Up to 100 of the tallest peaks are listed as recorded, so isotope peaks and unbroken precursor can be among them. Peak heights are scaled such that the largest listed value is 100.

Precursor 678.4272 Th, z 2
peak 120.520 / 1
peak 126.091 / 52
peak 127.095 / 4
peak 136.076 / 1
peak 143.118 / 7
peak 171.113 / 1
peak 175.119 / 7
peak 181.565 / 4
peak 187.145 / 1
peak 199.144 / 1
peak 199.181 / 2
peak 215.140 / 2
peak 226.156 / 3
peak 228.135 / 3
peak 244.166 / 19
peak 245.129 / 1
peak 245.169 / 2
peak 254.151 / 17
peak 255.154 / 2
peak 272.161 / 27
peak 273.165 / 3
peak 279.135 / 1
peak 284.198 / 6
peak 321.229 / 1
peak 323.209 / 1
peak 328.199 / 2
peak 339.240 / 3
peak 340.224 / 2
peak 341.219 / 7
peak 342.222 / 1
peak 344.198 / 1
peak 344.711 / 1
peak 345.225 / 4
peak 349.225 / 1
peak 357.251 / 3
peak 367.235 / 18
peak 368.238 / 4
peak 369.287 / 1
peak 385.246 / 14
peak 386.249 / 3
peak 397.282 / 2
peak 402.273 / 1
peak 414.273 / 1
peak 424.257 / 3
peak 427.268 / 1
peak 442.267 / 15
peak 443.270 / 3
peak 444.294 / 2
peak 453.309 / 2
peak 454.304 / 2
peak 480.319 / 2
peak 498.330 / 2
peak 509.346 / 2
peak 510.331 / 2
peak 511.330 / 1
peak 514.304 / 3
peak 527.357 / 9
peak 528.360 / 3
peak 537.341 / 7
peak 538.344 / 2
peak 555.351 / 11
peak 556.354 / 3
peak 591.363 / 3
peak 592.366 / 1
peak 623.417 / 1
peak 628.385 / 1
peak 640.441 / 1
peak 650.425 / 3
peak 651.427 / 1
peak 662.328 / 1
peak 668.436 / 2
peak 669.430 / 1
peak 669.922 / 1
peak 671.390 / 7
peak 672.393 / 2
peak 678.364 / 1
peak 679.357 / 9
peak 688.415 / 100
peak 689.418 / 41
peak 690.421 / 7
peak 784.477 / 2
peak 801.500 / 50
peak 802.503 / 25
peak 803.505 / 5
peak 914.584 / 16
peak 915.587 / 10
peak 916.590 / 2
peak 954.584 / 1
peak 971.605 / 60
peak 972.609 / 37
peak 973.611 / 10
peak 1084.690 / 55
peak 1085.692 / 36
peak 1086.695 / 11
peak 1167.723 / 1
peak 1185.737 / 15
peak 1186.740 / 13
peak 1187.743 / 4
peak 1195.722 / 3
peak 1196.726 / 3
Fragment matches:
ion	m/z
y1 +R	175.119
y2 +K(+42.01)	345.225
y3 +V	444.294
y4 +F	591.363
y5 +P	688.415
y5²⁺	344.711
y6 +I	801.500
y7 +I	914.584
y8 +G	971.605
y9 +L	1084.690
y10 +T	1185.737
b2 +K(+42.01)T	272.161
b3 +L	385.246
b4 +G	442.267
b5 +I	555.351
b6 +I	668.436
y2-NH3	328.199
y3-NH3	427.268
y5-NH3	671.390
y6-NH3	784.477
y8-NH3	954.584
y10-H2O	1167.723
b2-H2O	254.151
b3-H2O	367.235
b4-H2O	424.257
b5-H2O	537.341
b6-H2O	650.425
a1	143.118
a2	244.166
a3	357.251
a4	414.273
a5	527.357
a6	640.441
LG internal	171.113
TL-CO internal	187.145
TL internal	215.140
PF internal	245.129
LGI internal	284.198
PFV internal	344.198
LGII internal	397.282
PFVK(+42.01) internal	514.304
Imm-K(ac)-NH3	126.091
Imm-K(ac)-NH3 isotope	127.095
a2 isotope	245.169
b2-H2O isotope	255.154
b2 isotope	273.165
b3-H2O isotope	368.238
b3 isotope	386.249
b4 isotope	443.270
a5 isotope	528.360
b5-H2O isotope	538.344
b5 isotope	556.354
y4 isotope	592.366
b6-H2O isotope	651.427
y5-NH3 isotope	672.393
y5 isotope	689.418
y5 2nd isotope	690.421
y6 isotope	802.503
y6 2nd isotope	803.505
y7 isotope	915.587
y7 2nd isotope	916.590
y8 isotope	972.609
y8 2nd isotope	973.611
y9 isotope	1085.692
y9 2nd isotope	1086.695
y10 isotope	1186.740
y10 2nd isotope	1187.743
Proposed sequence: K(+42.01)TLGIIPFVK(+42.01)R 90%
Theoretical neutral mass: 1354.8337 Da | Precursor mass error: +4.6 ppm | Share of listed intensity explained: 92% | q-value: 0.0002 | From protein: Carbamoyl phosphate synthase arginine-specific large chain (CPA2, P03965) | Position in protein: 538-548

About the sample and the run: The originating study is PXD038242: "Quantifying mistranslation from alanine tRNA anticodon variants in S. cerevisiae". Source organism: Saccharomyces cerevisiae. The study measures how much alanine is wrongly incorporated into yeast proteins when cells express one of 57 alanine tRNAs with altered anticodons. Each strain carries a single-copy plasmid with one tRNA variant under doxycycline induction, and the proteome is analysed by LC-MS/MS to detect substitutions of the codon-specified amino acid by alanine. Sample details: material: cells; medium: medium lacking leucine and uracil. The protease here was trypsin. Acquired on Orbitrap Eclipse with HCD.